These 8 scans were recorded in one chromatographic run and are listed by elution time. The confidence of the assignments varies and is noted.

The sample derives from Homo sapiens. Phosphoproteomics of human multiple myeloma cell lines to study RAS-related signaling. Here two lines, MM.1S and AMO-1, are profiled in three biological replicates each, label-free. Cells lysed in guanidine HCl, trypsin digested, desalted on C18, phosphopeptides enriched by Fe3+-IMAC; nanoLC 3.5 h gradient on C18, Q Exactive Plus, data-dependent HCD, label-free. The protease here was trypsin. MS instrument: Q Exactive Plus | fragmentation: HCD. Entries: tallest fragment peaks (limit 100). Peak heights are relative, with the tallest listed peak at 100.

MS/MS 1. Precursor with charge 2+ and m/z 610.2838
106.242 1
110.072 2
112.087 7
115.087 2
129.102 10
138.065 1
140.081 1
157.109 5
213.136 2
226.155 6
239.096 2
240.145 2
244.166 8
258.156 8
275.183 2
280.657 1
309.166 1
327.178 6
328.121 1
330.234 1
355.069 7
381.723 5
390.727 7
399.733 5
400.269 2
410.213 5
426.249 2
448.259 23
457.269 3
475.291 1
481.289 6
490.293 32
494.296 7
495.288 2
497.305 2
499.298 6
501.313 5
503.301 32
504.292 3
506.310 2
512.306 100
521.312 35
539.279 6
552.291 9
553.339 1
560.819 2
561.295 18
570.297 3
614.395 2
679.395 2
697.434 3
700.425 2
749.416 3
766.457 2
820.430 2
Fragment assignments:
y2 +PK: 244.166
y3 +R: 400.269
y4 +T: 501.313
y5 +L: 614.395
b2 +RT: 258.156
y1-H2O: 129.102
y2-H2O: 226.155
y6-H3PO4: 697.434
b2-H2O: 240.145
b3-H3PO4: 327.178
parent-H3PO4²⁺: 561.295
immonium R-NH3: 112.087
ID: RTS(+79.97)T(+79.97)LTRPK
Reliability: 80%
Runners-up: RT(+79.97)ST(+79.97)LTRPK (5%)
The doubt is over which residue is modified.
Species: Homo sapiens
Measured neutral mass: 1218.553 Da

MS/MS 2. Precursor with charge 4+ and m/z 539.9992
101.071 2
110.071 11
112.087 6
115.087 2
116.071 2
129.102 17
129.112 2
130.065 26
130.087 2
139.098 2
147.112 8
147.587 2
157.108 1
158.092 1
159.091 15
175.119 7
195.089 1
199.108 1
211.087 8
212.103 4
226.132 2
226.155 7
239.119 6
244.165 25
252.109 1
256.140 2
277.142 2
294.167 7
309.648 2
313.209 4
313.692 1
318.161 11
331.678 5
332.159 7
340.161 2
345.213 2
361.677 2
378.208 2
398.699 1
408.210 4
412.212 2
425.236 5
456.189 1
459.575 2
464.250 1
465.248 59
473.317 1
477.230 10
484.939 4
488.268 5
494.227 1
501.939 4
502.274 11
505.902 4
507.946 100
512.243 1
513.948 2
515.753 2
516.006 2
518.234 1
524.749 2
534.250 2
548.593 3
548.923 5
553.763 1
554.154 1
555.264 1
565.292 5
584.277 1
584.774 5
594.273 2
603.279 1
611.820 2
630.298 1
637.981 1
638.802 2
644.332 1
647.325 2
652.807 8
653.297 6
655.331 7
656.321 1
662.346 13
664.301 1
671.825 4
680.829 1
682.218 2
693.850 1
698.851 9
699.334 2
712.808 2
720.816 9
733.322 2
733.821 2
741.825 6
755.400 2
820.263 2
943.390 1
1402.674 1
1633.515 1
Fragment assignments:
y1 +K: 147.112
y2 +P: 244.165
y3 +T: 345.213
y7: 755.400
y7²⁺: 378.208
y11²⁺: 611.820
y12²⁺ +S: 655.331
y13²⁺ +S: 698.851
b2 +RH: 294.167
b2²⁺: 147.587
b3 +N: 408.210
y1-H2O: 129.102
y1-NH3: 130.087
y2-H2O: 226.155
b2-NH3: 277.142
b4-H3PO4: 477.230
b4-H3PO4²⁺: 239.119
b5-H3PO4²⁺: 332.159
b10-H3PO4²⁺: 584.277
b11-H3PO4²⁺: 652.807
a1: 129.112
int. PNQ: 340.161
int. PNQAT: 512.243
immonium Q: 101.071
immonium H: 110.071
immonium R-NH3: 112.087
immonium W: 159.091
ID: RHNS(+79.97)WSSSSRHPNQATPK
Reliability: 99%
Explained intensity: 30%
Species: Homo sapiens
Measured neutral mass: 2155.968 Da
Order taken from the database: R1-H2, S4-W5, S8-H11, P12-A15

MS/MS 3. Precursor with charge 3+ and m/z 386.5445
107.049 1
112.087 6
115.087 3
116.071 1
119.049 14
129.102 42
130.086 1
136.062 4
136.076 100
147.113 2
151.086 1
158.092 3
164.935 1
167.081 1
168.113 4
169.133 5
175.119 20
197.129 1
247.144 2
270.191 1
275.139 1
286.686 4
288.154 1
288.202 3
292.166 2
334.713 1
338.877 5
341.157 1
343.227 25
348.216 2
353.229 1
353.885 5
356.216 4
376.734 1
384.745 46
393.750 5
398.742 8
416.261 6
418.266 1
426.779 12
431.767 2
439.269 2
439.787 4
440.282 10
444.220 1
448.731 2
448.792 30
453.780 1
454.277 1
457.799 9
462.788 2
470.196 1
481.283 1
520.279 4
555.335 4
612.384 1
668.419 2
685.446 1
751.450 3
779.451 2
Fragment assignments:
y1 +R: 175.119
y2 +I: 288.202
y3 +Q: 416.261
y4²⁺ +R: 286.686
y5 +L: 685.446
y5²⁺: 343.227
b2 +YK: 292.166
y1-NH3: 158.092
y2-H2O: 270.191
y4-NH3: 555.335
y5-NH3: 668.419
y5-NH3²⁺: 334.713
y6-H3PO4²⁺: 384.745
y7-H3PO4²⁺: 448.792
b2-NH3: 275.139
parent-H3PO4³⁺: 353.885
immonium R-NH3: 112.087
immonium Y: 136.076
ID: YKT(+79.97)LRQIR
Reliability: 99%
Explained intensity: 60%
Measured neutral mass: 1156.612 Da
Order taken from the database: Y1-K2

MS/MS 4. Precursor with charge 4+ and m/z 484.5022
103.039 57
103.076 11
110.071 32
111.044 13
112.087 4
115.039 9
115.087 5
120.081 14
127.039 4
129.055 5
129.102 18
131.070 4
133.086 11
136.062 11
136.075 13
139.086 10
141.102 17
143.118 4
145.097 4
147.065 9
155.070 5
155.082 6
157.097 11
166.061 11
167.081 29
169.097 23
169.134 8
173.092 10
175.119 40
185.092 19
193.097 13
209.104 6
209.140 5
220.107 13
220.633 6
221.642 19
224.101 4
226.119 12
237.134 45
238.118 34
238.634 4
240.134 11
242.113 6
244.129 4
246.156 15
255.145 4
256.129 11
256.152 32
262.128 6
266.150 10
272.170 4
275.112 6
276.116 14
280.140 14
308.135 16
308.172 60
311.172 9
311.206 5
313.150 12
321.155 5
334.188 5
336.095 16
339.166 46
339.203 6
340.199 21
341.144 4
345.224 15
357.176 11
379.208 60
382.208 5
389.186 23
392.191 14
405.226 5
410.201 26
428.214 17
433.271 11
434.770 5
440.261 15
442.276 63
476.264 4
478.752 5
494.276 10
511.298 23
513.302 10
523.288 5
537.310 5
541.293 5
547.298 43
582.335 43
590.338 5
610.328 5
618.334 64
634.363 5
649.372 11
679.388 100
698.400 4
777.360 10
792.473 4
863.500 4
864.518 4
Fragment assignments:
y1 +R: 175.119
y2 +A: 246.156
y3 +V: 345.224
y4 +P: 442.276
y4²⁺: 221.642
y7 +PAS(+79.97): 777.360
y7²⁺: 389.186
b2 +VH: 237.134
b3 +A: 308.172
b4 +A: 379.208
b5 +P: 476.264
b5²⁺: 238.634
b6 +A: 547.298
b7 +A: 618.334
y5-H3PO4: 511.298
y5-H3PO4²⁺: 256.152
y6-H3PO4: 582.335
y7-H3PO4: 679.388
y7-H3PO4²⁺: 340.199
y8-H3PO4: 792.473
b11-H2O²⁺: 478.752
a2: 209.140
a7: 590.338
int. AP-CO: 141.102
int. AT-CO: 145.097
int. AT-H2O: 155.082
int. PS-CO: 157.097
int. PS-H2O: 167.081
int. AP: 169.097
int. AT: 173.092
int. PS: 185.092
int. HA: 209.104
int. ATA-H2O: 226.119
int. APS-H2O: 238.118
int. AAP: 240.134
int. ATA: 244.129
int. APS: 256.129
int. HAA: 280.140
int. AAPA: 311.172
int. PAS(+79.97): 336.095
int. PSAT: 357.176
int. PSATA: 428.214
immonium H: 110.071
immonium R-NH3: 112.087
ID: VHAAPAAPSATALPAS(+79.97)PVAR
Reliability: 99%
Explained intensity: 64%
Species: Homo sapiens
Measured neutral mass: 1933.980 Da
Order taken from the database: V1-H2, P8-L13, P14-S16

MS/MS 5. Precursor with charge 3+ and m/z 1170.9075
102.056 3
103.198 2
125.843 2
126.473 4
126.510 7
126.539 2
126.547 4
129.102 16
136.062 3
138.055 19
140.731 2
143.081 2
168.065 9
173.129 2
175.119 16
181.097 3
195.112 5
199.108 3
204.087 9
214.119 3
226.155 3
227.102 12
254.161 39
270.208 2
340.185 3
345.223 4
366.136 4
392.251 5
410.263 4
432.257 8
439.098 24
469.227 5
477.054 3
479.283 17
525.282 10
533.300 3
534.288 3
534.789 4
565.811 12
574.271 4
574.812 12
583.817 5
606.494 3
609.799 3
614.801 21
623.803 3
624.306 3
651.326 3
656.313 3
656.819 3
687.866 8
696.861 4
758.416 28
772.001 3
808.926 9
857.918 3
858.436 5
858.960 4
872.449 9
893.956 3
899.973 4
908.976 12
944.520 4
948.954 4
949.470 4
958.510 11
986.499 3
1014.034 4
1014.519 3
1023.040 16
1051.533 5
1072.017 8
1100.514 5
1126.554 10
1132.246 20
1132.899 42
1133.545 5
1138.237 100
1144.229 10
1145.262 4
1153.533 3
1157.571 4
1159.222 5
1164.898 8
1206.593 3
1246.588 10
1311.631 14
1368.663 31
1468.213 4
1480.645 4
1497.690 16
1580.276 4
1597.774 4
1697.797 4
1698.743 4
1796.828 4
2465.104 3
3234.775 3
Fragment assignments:
y1 +R: 175.119
y3 +AV: 345.223
y4 +S: 432.257
y5 +T: 533.300
y7 +PQ: 758.416
y8 +N: 872.449
y9 +N: 986.499
y12 +PNN: 1311.631
y12²⁺: 656.313
y13 +G: 1368.663
y14 +E: 1497.690
y16 +TV: 1697.797
b2 +RP: 254.161
b3 +R: 410.263
b10²⁺: 574.271
b11 +V: 1246.588
b11²⁺: 623.803
b15²⁺: 857.918
b19²⁺: 1072.017
y30-H3PO4²⁺: 1580.276
b3-H2O: 392.251
b4-H3PO4: 479.283
b10-H3PO4²⁺: 525.282
b11-H3PO4²⁺: 574.812
b11-H2O²⁺: 614.801
b13-H3PO4²⁺: 687.866
b15-H3PO4²⁺: 808.926
b17-H3PO4²⁺: 908.976
b17-H2O²⁺: 948.954
b17-NH3²⁺: 949.470
b18-H3PO4²⁺: 958.510
b19-H3PO4²⁺: 1023.040
b20-H3PO4²⁺: 1051.533
parent-H3PO4³⁺: 1138.237
parent-H2O³⁺: 1164.898
int. PE-CO: 199.108
int. PE: 227.102
int. PEI: 340.185
int. PEIE: 469.227
immonium E: 102.056
b11²⁺ M+1: 624.306
y12²⁺ M+1: 656.819
ID: RPRS(+79.97)PGSNSKVPEIEVTVEGPNNNNPQTSAVR
Reliability: 90%
Explained intensity: 60%
Species: Homo sapiens
Measured neutral mass: 3509.701 Da
Order taken from the database: R1-P2, S4-K10, P12-E15, T17-V18, P21-N23, P26-Q27, A30-V31

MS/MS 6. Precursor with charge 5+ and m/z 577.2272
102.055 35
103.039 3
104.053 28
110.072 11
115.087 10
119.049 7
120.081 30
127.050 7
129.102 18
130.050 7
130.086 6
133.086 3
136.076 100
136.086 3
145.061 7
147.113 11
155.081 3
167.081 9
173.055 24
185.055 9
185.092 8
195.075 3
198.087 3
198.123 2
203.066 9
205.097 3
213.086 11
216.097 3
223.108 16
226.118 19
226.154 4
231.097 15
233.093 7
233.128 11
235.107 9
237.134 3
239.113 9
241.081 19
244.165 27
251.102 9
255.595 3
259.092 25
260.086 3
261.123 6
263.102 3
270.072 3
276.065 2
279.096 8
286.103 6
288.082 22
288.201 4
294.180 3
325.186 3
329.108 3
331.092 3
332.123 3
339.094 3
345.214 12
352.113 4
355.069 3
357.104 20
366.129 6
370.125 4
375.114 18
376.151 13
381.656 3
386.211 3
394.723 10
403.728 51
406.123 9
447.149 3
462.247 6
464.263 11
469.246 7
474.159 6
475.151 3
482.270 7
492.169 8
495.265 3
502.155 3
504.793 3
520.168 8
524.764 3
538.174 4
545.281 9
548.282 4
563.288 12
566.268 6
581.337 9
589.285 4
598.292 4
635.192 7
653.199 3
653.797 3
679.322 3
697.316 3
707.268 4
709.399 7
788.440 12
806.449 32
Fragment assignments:
y1 +K: 147.113
y2 +P: 244.165
y3 +T: 345.214
y4 +H: 482.270
y5 +V: 581.337
y6 +Q: 709.399
y6³⁺: 237.134
y7 +P: 806.449
y7²⁺: 403.728
y8²⁺ +M: 469.246
y10²⁺ +EE: 598.292
b2 +DG: 173.055
b3 +D: 288.082
b4 +S: 375.114
b5 +Y: 538.174
b6 +D: 653.199
y1-H2O: 129.102
y1-NH3: 130.086
y2-H2O: 226.154
y4-H2O: 464.263
y4-NH3²⁺: 233.128
y7-H2O: 788.440
y7-H2O²⁺: 394.723
y9-H2O²⁺: 524.764
y10-H2O²⁺: 589.285
b3-H2O: 270.072
b4-H2O: 357.104
b5-H2O: 520.168
b6-H2O: 635.192
a2: 145.061
a3: 260.086
int. DS-H2O: 185.055
int. DP-CO: 185.092
int. PQ-CO: 198.123
int. DS: 203.066
int. DP: 213.086
int. SY-CO: 223.108
int. PQ: 226.118
int. TE: 231.097
int. SY-H2O: 233.093
int. DF-CO: 235.107
int. HT: 239.113
int. EE-H2O: 241.081
int. SY: 251.102
int. EE: 259.092
int. PY: 261.123
int. DF: 263.102
int. YD: 279.096
int. PQV: 325.186
int. DSY: 366.129
int. YDP: 376.151
int. PQVH: 462.247
int. PQVHT: 563.288
immonium E: 102.055
immonium M: 104.053
immonium H: 110.072
immonium F: 120.081
immonium Y: 136.076
ID: DGDSYDPYDFS(+79.97)DTEEEMPQVHTPK
Reliability: 60%
Runners-up: DGDSYDPYDFSDT(+79.97)EEEMPQVHTPK (20%); DGDSYDPY(+79.97)DFSDTEEEMPQVHTPK (15%)
The doubt is over which residue is modified.
Species: Homo sapiens
Measured neutral mass: 2881.100 Da

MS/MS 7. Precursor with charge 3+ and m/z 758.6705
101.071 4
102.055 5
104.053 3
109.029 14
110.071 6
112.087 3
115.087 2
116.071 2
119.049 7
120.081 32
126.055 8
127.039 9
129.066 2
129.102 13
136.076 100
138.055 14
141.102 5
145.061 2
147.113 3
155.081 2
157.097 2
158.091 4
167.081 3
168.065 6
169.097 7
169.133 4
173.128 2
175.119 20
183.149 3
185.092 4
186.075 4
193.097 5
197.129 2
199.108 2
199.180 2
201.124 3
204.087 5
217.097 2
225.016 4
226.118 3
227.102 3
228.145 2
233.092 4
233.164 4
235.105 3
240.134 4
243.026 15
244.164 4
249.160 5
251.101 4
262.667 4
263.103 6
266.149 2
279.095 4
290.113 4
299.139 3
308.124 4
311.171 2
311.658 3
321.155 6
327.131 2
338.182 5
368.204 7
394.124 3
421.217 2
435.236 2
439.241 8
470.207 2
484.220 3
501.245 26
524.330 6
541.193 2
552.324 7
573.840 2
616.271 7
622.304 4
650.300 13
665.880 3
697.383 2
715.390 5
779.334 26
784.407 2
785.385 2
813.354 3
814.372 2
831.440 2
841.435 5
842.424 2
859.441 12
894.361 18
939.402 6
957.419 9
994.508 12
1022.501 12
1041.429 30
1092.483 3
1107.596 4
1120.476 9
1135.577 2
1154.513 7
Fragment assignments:
y1 +R: 175.119
y2 +Y: 338.182
y3 +Y: 501.245
y4 +D: 616.271
y5 +Y: 779.334
y6 +D: 894.361
y7 +F: 1041.429
y8 +I: 1154.513
b2 +RA: 228.145
b6: 650.300
b9 +YSG: 957.419
b10 +Y: 1120.476
y1-NH3: 158.091
y2-NH3: 321.155
y3-NH3: 484.220
b4-H3PO4: 368.204
b5-H3PO4: 439.241
b6-H3PO4: 552.324
b7-H3PO4: 715.390
b9-H3PO4: 859.441
b9-H2O: 939.402
b9-H2O²⁺: 470.207
b10-H3PO4: 1022.501
b11-H3PO4: 1135.577
a6: 622.304
a10: 1092.483
int. SG: 145.061
int. YS-H2O: 233.092
int. FD-CO: 235.105
int. YS: 251.101
int. FD: 263.103
int. DY: 279.095
int. YSG-H2O: 290.113
int. YY-CO: 299.139
int. YSG: 308.124
int. YY: 327.131
int. DYD: 394.124
int. FDYD: 541.193
immonium R-NH3: 112.087
immonium F: 120.081
immonium Y: 136.076
ID: RAAS(+79.97)AIYSGYIFDYDYYR
Reliability: 99%
Explained intensity: 62%
Species: Homo sapiens
Measured neutral mass: 2272.990 Da
Order taken from the database: R1-A2, A3-I6, Y7-G9

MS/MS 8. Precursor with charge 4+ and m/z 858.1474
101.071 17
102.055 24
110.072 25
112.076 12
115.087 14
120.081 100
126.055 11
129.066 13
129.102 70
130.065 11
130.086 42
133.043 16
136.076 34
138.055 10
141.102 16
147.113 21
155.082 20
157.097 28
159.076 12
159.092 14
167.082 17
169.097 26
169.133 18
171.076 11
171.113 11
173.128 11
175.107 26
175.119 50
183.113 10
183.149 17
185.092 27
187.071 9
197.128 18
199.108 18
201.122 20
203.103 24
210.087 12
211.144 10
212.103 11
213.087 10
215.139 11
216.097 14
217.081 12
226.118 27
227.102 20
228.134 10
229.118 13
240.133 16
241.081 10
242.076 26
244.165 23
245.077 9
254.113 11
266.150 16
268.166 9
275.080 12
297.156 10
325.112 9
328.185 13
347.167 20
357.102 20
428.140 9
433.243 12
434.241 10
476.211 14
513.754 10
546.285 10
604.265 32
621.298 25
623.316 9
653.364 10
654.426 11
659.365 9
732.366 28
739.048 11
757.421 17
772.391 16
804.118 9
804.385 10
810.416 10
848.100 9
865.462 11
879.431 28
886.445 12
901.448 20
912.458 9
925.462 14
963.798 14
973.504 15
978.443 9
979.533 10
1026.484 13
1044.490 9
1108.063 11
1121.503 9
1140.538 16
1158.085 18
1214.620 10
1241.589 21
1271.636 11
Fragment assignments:
y1 +R: 175.119
y3 +GD: 347.167
y4 +E: 476.211
y5 +Q: 604.265
y6 +K: 732.366
y7 +F: 879.431
y8 +F: 1026.484
y8²⁺: 513.754
y9 +N: 1140.538
y10 +T: 1241.589
y10²⁺: 621.298
y16²⁺: 912.458
y20²⁺: 1158.085
y20³⁺: 772.391
y21²⁺ +L: 1214.620
y22²⁺ +N: 1271.636
y22³⁺: 848.100
y23³⁺ +C(+57.02): 901.448
b2 +TT: 203.103
b2-H2O: 185.092
a2: 175.107
immonium Q: 101.071
immonium E: 102.055
immonium F: 120.081
immonium C(cam): 133.043
ID: TTS(+79.97)GDDAC(+57.02)NLTSFRPATLTVTNFFKQEGDR
Reliability: 70%
Runners-up: TT(+79.97)SGDDAC(+57.02)NLTSFRPATLTVTNFFKQEGDR (10%); T(+79.97)TSGDDAC(+57.02)NLTSFRPATLTVTNFFKQEGDR (5%); anything else (15%)
The doubt is over which residue is modified.
Species: Homo sapiens
Measured neutral mass: 3428.560 Da